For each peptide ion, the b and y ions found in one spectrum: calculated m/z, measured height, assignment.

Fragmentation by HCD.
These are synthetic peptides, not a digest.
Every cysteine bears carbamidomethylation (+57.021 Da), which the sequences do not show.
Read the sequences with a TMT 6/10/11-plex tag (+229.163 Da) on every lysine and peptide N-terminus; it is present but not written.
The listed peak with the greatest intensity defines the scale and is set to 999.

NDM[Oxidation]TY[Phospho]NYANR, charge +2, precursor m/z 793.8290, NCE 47
175.119 969 y1
289.162 270 y2
344.213 430 b1
360.199 230 y3
459.240 999 b2
523.262 180 y4
606.275 70 b3
637.305 70 y5
707.323 50 b4
880.335 380 y6
981.383 50 y7

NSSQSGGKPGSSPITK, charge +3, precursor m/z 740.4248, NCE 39
344.213 330 b1
376.276 589 y1
431.245 170 b2
477.323 559 y2
508.303 80 y8^2
518.277 170 b3
590.407 70 y3
602.838 999 b8^2
646.336 210 b4
679.875 170 b10^2
686.932 80 y9^2
687.460 739 y4
715.443 60 y10^2
723.391 310 b11^2
733.368 130 b5
743.953 150 y11^2
766.907 380 b12^2
774.492 200 y5
787.469 230 y12^2
847.411 180 b7
851.499 90 y13^2
861.524 170 y6
871.976 70 b14^2
895.015 90 y14^2
918.546 120 y7
922.499 90 b15^2
938.531 160 y15^2
1015.599 899 y8
1204.669 100 b8

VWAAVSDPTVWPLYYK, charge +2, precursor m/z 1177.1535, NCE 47
329.239 999 b1
376.276 250 y1
515.318 539 b2
539.339 170 y2
586.355 539 b3
657.392 390 b4
702.402 90 y3
756.461 100 b5
815.486 30 y4
843.493 30 b6
912.539 70 y5
958.520 110 b7

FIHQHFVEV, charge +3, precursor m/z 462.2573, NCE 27
118.086 220 y1
247.129 40 y2
314.194 20 b3^2
377.239 30 b1
378.224 40 b4^2
446.753 889 b5^2
490.323 50 b2
520.287 999 b6^2
569.822 539 b7^2
627.382 80 b3
634.343 559 b8^2
755.440 160 b4
892.499 20 b5

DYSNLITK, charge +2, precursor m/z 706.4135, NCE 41
345.197 999 b1
376.276 989 y1
477.323 609 y2
508.260 280 b2
590.407 250 y3
595.292 340 b3
703.492 100 y4
709.335 859 b4
817.534 70 y5
822.419 559 b5
904.567 50 y6
935.504 260 b6
1036.551 100 b7
1067.630 40 y7

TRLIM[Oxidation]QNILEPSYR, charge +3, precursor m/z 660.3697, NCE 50
175.119 799 y1
244.163 519 b2^2
300.705 70 b3^2
331.218 240 b1
338.182 160 y2
357.247 60 b4^2
425.214 100 y3
430.765 30 b5^2
487.319 140 b2
494.794 40 b6^2
522.267 999 y4
551.816 120 b7^2
600.403 80 b3
651.310 90 y5
713.487 40 b4
764.394 160 y6
877.478 50 y7
991.521 50 y8
1119.579 30 y9

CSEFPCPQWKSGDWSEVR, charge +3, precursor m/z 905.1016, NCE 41
175.119 440 y1
274.187 490 y2
390.201 310 b1
403.230 40 y3
477.233 190 b2
490.262 50 y4
606.275 999 b3
676.341 659 y5
753.344 579 b4
791.368 30 y6
848.390 60 y7
850.397 30 b5
852.439 60 y12^2
935.422 130 y8
1010.427 110 b6
1019.482 60 b13^2
1292.680 30 y9
1478.759 30 y10
1703.870 20 y12

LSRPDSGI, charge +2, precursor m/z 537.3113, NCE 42
132.102 100 y1
189.123 130 y2
276.155 30 y3
343.254 130 b1
399.737 999 b5^2
430.286 70 b2
443.253 60 b6^2
471.764 80 b7^2
488.235 130 y5
586.387 30 b3
644.336 60 y6
731.368 110 y7

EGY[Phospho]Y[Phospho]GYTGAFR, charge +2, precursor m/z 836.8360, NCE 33
175.119 999 y1
322.187 290 y2
359.213 769 b1
393.224 210 y3
416.234 160 b2
450.246 480 y4
551.294 350 y5
659.264 100 b3
714.357 130 y6
771.378 150 y7
902.294 80 b4
959.315 140 b5
1014.408 100 y8
1122.378 190 b6
1280.448 70 b8
1314.459 310 y10
1351.485 190 b9
1498.553 180 b10

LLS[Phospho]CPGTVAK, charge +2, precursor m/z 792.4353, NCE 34
343.254 999 b1
376.276 569 y1
401.255 50 y6^2
447.313 529 y2
456.338 450 b2
546.381 220 y3
647.429 100 y4
704.450 110 y5
801.503 619 y6
961.534 150 y7

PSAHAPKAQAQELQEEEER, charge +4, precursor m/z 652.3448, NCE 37
175.119 385 y1
304.162 277 y2
311.679 614 b4^2
347.198 999 b5^2
383.238 277 b7^3
406.917 156 b8^3
433.204 205 y3
449.603 457 b9^3
473.282 493 b10^3
515.968 541 b11^3
558.982 999 b12^3
562.247 253 y4
596.677 229 b13^3
609.872 217 b8^2
622.351 265 b4
673.901 180 b9^2
691.289 626 y5
693.388 180 b5
709.419 156 b10^2
773.449 193 b11^2
819.348 698 y6
837.970 193 b12^2
932.432 433 y7
957.492 650 y14^2
1061.475 193 y8

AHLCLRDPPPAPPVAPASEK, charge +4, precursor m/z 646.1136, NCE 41
301.207 120 b1
356.194 20 b4^2
365.869 80 b7^3
376.276 360 y1
380.724 240 y5^2
398.220 240 b8^3
416.242 30 y6^2
430.571 150 b9^3
438.266 120 b2
462.922 20 b10^3
486.601 50 b11^3
490.787 50 b6^2
505.318 180 y2
548.300 509 b7^2
551.350 60 b3
562.829 80 y9^2
592.350 579 y3
596.827 380 b8^2
645.353 350 b9^2
663.387 390 y4
693.879 260 b10^2
711.381 30 b4
715.396 450 y18^3
729.398 999 b11^2
760.440 619 y5
777.924 70 b12^2
824.465 20 b5
826.451 40 b13^2
831.477 100 y6
875.985 20 b14^2
930.546 30 y7
980.566 20 b6
1027.599 30 y8
1095.593 130 b7
1457.788 20 b11

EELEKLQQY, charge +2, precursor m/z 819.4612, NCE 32
182.081 20 y1
310.140 40 y2
359.213 180 b1
438.198 10 y3
488.255 270 b2
544.324 290 b5^2
600.866 400 b6^2
601.339 180 b3
664.895 999 b7^2
728.924 919 b8^2
730.382 320 b4
908.540 240 y5
1037.583 150 y6
1087.640 140 b5
1150.667 170 y7
1200.724 110 b6
1279.710 180 y8
1328.783 80 b7

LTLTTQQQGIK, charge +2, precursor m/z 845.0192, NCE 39
343.254 529 b1
376.276 989 y1
444.302 999 b2
546.381 450 y3
557.386 370 b3
658.434 270 b4
674.440 290 y4
759.481 130 b5
802.498 180 y5
887.540 200 b6
1015.599 190 b7
1031.605 210 y7
1132.652 220 y8
1245.736 170 y9
1346.784 150 y10